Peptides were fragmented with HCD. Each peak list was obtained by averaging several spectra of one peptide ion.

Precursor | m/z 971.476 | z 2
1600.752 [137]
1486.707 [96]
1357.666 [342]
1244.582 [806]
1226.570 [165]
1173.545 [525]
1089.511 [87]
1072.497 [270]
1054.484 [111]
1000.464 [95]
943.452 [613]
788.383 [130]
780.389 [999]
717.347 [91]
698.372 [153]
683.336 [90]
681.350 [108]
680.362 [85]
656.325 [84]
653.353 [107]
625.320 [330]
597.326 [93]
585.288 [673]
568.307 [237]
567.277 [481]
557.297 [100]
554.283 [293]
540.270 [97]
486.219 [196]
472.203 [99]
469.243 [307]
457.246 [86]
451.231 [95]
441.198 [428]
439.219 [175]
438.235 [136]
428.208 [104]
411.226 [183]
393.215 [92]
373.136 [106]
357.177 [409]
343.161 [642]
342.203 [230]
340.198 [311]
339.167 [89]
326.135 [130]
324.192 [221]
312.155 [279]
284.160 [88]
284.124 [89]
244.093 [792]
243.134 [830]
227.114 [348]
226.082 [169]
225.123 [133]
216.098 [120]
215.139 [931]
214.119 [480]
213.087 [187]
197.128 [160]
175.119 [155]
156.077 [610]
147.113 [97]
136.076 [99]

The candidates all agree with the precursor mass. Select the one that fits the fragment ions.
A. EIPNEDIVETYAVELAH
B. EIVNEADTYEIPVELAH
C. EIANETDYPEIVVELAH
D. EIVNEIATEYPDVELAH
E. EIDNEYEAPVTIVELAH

Candidate D.

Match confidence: secure, 99%
Ions assigned:
mz,ion
156.077,y1
227.114,y2
340.198,y3
469.243,y4
568.307,y5
683.336,y6
780.389,y7
943.452,y8
1072.497,y9
1173.545,y10
1244.582,y11
1357.666,y12
1486.707,y13
1600.752,y14
243.134,b2
342.203,b3
585.288,b5
698.372,b6
451.231,y4-H2O
1054.484,y9-H2O
1226.570,y11-H2O
225.123,b2-H2O
324.192,b3-H2O
438.235,b4-H2O
439.219,b4-NH3
567.277,b5-H2O
680.362,b6-H2O
681.350,b6-NH3
215.139,a2
557.297,a5
213.087,PD internal
214.119,VN internal
216.098,NE-CO internal
226.082,NE-H2O internal
244.093,NE internal
312.155,PDV internal
339.167,NEI-H2O internal
343.161,VNE internal
357.177,NEI internal
428.208,NEIA internal
441.198,PDVE internal
554.283,PDVEL internal
625.320,PDVELA internal
136.076,imm(Y)